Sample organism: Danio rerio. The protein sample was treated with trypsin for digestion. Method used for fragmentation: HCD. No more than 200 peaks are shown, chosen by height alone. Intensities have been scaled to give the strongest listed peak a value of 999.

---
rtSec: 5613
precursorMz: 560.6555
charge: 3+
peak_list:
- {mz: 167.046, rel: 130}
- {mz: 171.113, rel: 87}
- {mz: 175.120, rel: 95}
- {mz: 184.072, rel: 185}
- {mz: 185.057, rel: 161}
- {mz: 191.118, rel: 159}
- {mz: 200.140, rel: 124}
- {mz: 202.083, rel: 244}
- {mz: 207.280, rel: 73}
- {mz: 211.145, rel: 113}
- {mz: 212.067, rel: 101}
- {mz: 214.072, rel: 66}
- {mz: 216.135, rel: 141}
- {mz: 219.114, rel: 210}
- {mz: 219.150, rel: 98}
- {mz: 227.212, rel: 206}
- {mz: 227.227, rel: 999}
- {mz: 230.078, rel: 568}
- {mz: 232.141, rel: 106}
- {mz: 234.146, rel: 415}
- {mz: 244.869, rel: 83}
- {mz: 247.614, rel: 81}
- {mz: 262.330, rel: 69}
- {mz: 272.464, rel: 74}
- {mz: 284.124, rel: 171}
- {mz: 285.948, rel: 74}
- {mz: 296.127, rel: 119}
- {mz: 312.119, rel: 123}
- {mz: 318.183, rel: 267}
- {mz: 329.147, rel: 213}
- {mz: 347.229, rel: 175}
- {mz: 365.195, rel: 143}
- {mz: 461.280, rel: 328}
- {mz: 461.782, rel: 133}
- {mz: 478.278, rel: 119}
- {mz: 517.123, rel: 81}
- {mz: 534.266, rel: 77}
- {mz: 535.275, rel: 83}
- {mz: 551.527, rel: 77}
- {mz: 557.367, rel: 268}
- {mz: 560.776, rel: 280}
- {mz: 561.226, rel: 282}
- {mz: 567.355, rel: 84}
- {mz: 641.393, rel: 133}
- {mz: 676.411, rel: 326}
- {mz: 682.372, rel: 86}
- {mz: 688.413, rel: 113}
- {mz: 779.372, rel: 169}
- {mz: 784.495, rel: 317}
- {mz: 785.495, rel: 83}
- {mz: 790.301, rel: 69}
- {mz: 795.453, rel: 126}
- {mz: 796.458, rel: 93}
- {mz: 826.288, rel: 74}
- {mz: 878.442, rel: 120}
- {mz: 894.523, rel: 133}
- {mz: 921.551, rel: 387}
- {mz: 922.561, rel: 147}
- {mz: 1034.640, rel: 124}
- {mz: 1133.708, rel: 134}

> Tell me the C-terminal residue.
The residue is lysine (K).

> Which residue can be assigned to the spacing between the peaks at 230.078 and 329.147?
The gap amounts to 99.069; the matching residue is valine (V) at residue mass 99.068.

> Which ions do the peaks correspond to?
- b2, 230.078
- y2, 234.146
- y8, 921.551
- y8^2, 461.280
- y12^2, 676.411
- y7, 784.495
- y5, 557.367
- internal VAF, 318.183
- a2, 202.083
- b3, 329.147
- internal AF, 219.114
- y3, 347.229
- internal AF-CO, 191.118
- y8 13C, 922.561
- internal IHN, 365.195
- y2-H2O, 216.135
- y10, 1133.708
- y8^2 13C, 461.782
- y9, 1034.640
- b3-NH3, 312.119
- internal IHNL, 478.278
- internal LP, 211.145
- b2-H2O, 212.067
- internal VA, 171.113
- y10^2, 567.355
- y7 13C, 785.495

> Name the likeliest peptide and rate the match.
* NDVAFVIHNLPIISK 99%

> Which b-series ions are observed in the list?
b2 and b3.

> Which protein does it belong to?
Selenide, water dikinase 3 (sephs3, Q66I14), residues 320 to 334.

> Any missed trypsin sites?
No site was missed.